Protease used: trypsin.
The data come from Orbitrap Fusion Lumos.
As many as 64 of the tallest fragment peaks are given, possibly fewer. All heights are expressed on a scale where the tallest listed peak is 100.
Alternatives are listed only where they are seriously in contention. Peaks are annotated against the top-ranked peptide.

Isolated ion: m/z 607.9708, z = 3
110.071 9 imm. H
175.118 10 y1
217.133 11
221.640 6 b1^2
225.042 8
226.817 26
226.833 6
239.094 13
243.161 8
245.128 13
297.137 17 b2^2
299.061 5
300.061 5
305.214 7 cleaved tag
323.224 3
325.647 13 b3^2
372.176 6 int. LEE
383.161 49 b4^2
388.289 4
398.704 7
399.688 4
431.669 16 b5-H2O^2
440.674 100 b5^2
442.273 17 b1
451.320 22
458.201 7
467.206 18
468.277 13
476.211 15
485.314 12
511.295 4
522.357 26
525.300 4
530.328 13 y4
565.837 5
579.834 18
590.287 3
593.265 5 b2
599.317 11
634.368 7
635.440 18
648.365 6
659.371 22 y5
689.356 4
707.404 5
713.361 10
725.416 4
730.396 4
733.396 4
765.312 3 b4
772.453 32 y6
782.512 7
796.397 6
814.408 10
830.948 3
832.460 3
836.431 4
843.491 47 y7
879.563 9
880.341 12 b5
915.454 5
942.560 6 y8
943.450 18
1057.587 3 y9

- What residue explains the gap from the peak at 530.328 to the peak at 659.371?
  Difference 129.043, in line with glutamate (E) (residue mass 129.043).

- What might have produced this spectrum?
  (tmtpro)-HC(triox)GDDVALEELIR (0.90)

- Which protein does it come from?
  Bacterioferritin (bfr, Q6MMV9), residues 109 to 121.

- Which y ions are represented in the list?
  y1, y4, y5, y6, y7, y8 and y9.

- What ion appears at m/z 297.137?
  You are looking at b2^2 at m/z 297.137, which corresponds to the first 2 residues (HC), charge 2+.

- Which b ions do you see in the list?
  b1, b2, b3, b4 and b5.